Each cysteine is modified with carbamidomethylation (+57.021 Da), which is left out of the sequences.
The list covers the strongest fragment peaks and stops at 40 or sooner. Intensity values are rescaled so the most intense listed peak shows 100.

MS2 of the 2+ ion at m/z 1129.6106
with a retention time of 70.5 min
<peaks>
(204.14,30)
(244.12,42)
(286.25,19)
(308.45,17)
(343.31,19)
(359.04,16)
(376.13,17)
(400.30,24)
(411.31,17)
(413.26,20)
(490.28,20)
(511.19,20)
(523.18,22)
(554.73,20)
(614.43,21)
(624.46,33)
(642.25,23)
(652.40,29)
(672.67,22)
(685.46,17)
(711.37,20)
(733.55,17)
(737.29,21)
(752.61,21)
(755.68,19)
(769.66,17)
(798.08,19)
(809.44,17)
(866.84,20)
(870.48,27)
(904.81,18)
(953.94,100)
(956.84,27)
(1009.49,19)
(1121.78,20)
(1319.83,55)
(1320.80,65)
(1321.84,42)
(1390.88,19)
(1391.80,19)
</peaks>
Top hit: TAAVGEILLAPNNKDVYISNR, 99%
Molecular formula: C99H164N28O32 | Calculated monoisotopic mass: 2257.2066 Da | Error: +0.0 ppm | Share of listed intensity explained: 39% | Organism: Fusarium oxysporum | Order not shown by the fragments: T1-A3, E6-I7, P11-V16, Y17-I18, S19-R21
Peak identities: y11 1319.83; b3 244.12; b7-H2O 624.46; y5 652.40; b5 400.30; b7 642.25; a7 614.43; y13++ 752.61; b8-H2O 737.29; b6-H2O 511.19; b4 343.31; y12 1390.88; b8 755.68; y12 13C 1391.80; y6-H2O 733.55; y3 376.13

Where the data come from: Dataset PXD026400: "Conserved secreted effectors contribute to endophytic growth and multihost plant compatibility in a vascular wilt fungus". The biological material was derived from Fusarium oxysporum f. sp. lycopersici 4287. Conditions of this sample: strain: 4287; extract: secreted proteins, 3 kDa cutoff concentrate, in-gel trypsin digest. Digested with trypsin. For these measurements the instrument was LTQ Orbitrap Elite. Low-resolution MS/MS; allow 0.5 m/z on fragment masses.